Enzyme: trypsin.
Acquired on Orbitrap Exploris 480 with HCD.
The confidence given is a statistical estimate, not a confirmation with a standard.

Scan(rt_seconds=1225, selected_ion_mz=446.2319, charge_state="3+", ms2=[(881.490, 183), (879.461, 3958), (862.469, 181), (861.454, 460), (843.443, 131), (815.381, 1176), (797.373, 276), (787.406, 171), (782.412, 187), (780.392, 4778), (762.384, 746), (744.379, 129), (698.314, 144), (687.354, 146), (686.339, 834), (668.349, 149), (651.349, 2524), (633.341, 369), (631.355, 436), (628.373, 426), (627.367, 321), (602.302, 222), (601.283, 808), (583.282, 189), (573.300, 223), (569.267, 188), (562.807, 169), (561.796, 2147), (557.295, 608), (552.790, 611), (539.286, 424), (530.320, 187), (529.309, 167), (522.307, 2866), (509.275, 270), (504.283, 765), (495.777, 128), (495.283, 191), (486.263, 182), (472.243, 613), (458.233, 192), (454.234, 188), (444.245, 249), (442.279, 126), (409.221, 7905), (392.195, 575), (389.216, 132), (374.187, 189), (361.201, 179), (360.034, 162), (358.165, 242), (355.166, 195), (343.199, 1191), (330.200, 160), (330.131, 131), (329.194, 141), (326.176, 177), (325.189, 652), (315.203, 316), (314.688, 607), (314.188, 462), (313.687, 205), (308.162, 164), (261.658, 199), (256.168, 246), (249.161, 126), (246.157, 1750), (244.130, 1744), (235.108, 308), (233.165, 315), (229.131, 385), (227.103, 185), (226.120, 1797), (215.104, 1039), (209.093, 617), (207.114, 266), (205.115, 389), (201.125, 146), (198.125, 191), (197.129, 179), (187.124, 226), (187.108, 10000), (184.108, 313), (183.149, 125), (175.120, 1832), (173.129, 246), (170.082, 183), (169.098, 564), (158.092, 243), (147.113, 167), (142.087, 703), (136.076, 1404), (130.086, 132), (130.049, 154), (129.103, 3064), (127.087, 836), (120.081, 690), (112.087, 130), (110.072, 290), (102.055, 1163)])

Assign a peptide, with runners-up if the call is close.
{"DVDKVEEIYAR": 0.99}

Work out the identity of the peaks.
187.11  a2
409.22  y3
780.39  y6
879.46  y7
522.31  y4
651.35  y5
561.80  y9++
175.12  y1
246.16  y2
244.13  int. DK
136.08  Y immonium
343.20  int. VDK
815.38  b7
102.06  E immonium
215.10  b2
686.34  b6
504.28  y8++
762.38  y6-H2O
472.24  int. DKVE
552.79  y9-H2O++
557.30  b5
392.20  y3-NH3
861.45  y7-H2O
539.29  b5-H2O
205.12  y3++
229.13  y2-NH3
633.34  y5-H2O
235.11  int. YA
797.37  b7-H2O
207.11  int. YA-CO
158.09  y1-NH3
358.17  int. VEE
261.66  y4++
326.18  y5++
330.13  b3
112.09  R-NH3 immonium

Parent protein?
Fructose-1,6-bisphosphatase class 1 (fbp, Q72AZ9, Nitratidesulfovibrio vulgaris), residues 324 to 334.

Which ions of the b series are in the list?
b2, b3, b5, b6 and b7.